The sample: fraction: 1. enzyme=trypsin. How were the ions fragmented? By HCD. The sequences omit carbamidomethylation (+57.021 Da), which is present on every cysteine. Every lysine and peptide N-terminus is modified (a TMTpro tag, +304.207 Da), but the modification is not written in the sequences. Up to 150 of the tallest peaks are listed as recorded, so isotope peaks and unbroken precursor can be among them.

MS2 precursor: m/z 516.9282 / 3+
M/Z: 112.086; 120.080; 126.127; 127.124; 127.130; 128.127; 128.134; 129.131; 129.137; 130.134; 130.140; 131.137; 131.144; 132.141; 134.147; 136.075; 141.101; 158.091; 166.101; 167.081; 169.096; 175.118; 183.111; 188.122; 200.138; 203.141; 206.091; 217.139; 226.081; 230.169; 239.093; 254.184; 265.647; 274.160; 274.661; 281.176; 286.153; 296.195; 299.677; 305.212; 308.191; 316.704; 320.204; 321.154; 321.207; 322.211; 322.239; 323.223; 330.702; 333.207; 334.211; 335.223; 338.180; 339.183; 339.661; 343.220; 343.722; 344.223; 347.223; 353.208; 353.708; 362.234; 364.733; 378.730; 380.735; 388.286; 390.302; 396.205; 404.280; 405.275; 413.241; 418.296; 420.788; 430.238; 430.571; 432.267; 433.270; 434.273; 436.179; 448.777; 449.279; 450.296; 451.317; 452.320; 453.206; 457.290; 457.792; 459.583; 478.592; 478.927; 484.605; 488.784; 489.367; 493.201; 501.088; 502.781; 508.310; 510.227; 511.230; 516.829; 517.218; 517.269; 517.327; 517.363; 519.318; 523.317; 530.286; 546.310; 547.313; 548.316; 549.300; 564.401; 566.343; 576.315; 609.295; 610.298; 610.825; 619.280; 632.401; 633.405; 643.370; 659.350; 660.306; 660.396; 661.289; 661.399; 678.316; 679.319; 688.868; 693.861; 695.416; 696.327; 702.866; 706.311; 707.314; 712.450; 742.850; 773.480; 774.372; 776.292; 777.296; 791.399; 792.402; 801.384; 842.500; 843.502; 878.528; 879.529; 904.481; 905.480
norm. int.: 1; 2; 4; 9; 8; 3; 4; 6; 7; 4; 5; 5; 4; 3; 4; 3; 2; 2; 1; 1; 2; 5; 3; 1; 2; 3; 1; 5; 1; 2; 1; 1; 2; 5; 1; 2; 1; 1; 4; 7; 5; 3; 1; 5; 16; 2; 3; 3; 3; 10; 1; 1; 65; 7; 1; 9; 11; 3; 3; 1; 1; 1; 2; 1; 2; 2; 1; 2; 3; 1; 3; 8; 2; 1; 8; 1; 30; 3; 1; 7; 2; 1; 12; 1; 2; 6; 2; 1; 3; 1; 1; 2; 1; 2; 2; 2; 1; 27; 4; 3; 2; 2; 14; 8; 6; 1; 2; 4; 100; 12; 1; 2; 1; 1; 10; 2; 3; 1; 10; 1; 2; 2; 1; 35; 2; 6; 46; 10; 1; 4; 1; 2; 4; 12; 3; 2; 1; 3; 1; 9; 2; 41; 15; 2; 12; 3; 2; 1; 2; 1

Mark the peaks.
175.118 (y1); 338.180 (y2); 453.206 (y3); 510.227 (y4); 609.295 (y5); 776.292 (y6); 433.270 (b1); 547.313 (b2); 660.396 (b3); 773.480 (b4); 158.091 (y1-NH3); 321.154 (y2-NH3); 436.179 (y3-NH3); 493.201 (y4-NH3); 678.316 (y6-H3PO4); 339.661 (y6-H3PO4²⁺); 791.399 (y7-H3PO4); 396.205 (y7-H3PO4²⁺); 904.481 (y8-H3PO4); 530.286 (b2-NH3); 643.370 (b3-NH3); 842.500 (b5-H3PO4); 405.275 (a1); 519.318 (a2); 632.401 (a3); 112.086 (imm(R-NH3)); 136.075 (imm(Y)); 305.212 (tag ion); 126.127 (tag reporter); 127.124 (tag reporter); 127.130 (tag reporter); 128.127 (tag reporter); 128.134 (tag reporter); 129.131 (tag reporter); 129.137 (tag reporter); 130.134 (tag reporter); 130.140 (tag reporter); 131.137 (tag reporter); 131.144 (tag reporter); 132.141 (tag reporter); 134.147 (tag reporter); 339.183 (y2 isotope); 434.273 (b1 isotope); 511.230 (y4 isotope); 548.316 (b2 isotope); 610.298 (y5 isotope); 633.405 (a3 isotope); 661.399 (b3 isotope); 679.319 (y6-H3PO4 isotope); 777.296 (y6 isotope); 792.402 (y7-H3PO4 isotope); 843.502 (b5-H3PO4 isotope); 905.480 (y8-H3PO4 isotope)

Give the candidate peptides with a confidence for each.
{"QNLLS[Phospho]VGDYR": "99%"}